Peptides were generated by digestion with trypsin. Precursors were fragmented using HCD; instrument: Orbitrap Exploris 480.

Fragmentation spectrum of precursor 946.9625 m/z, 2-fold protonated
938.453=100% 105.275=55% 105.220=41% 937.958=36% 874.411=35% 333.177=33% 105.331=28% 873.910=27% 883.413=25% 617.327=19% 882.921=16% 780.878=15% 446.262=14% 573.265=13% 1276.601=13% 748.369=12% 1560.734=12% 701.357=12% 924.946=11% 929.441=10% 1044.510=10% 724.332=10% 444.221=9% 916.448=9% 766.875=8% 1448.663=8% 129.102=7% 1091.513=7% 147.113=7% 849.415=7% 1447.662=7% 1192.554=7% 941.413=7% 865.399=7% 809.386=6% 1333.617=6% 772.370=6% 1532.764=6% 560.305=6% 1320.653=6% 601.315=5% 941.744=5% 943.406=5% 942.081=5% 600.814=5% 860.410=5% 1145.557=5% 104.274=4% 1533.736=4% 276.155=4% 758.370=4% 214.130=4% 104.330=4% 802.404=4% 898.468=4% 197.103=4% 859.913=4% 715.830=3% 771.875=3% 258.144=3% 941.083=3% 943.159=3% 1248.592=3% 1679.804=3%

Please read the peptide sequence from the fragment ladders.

Precursor m/z 946.9625, charge 2+, neutral mass 1891.910 Da.

y fragments, read from the C-terminus, starting with one water and one proton (19.018):
y1 147.113: +128.095 = K
y2 276.155: +129.042 = E
y3 333.177: +57.022 = G
y4 446.262: +113.085 = L/I
y5 560.305: +114.043 = N
y6 617.327: +57.022 = G
y7 748.369: +131.042 = M
y8 849.415: +101.046 = T
y10 1091.513: +242.098 = a gap (could be N + Q, in either order)
y11 1192.554: +101.041 = T
y12 1320.653: +128.099 = K
y(n) 1679.804: +359.151 = an unread stretch
MH+ minus the last y ion: 213.11 = a gap (could be G + R, or N + V, in either order)

b ions: N-terminus first, starting mass one proton (1.007):
b2 214.130: +213.123 = a gap (could be G + R, or N + V, in either order)
b4 444.221: +230.091 = a gap (could be E + T, or M + V, in either order)
b5 573.265: +129.044 = E
b6 701.357: +128.092 = K
b7 802.404: +101.047 = T
b8 916.448: +114.044 = N
b9 1044.510: +128.062 = Q
b10 1145.557: +101.047 = T
b11 1276.601: +131.044 = M
b12 1333.617: +57.016 = G
b13 1447.662: +114.045 = N
b14 1560.734: +113.072 = L/I
Difference between MH+ less water and the last b ion: 314.17 = a gap (could be K + W, in either order)

From these steps alone: [213.123][230.091]EKTNQTMGNLGEK. Each L may be isoleucine.

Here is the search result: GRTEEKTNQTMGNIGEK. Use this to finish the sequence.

The gap of 213.123 is GR, calculated 213.123.
The gap of 230.091 is TE, calculated 230.090.
Whole peptide: calculated 1891.906 Da, measured 1891.910.

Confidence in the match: 99%
Annotation: 129.102 y(1)-H2O | 147.113 y(1) | 197.103 b(2)-NH3 | 214.130 b(2) | 258.144 y(2)-H2O | 276.155 y(2) | 333.177 y(3) | 444.221 b(4) | 446.262 y(4) | 560.305 y(5) | 573.265 b(5) | 617.327 y(6) | 701.357 b(6) | 724.332 b(13)++ | 748.369 y(7) | 771.875 b(14)-H2O++ | 772.370 b(14)-NH3++ | 780.878 b(14)++ | 802.404 b(7) | 809.386 b(15)++ | 849.415 y(8) | 865.399 b(16)-NH3++ | 873.910 b(16)++ | 874.411 b(16)++ 13C | 916.448 b(8) | 937.958 p-H2O++ | 938.453 p-NH3++ | 1044.510 b(9) | 1091.513 y(10) | 1145.557 b(10) | 1192.554 y(11) | 1276.601 b(11) | 1320.653 y(12) | 1333.617 b(12) | 1447.662 b(13) | 1448.663 b(13) 13C | 1560.734 b(14) | 1679.804 y(15)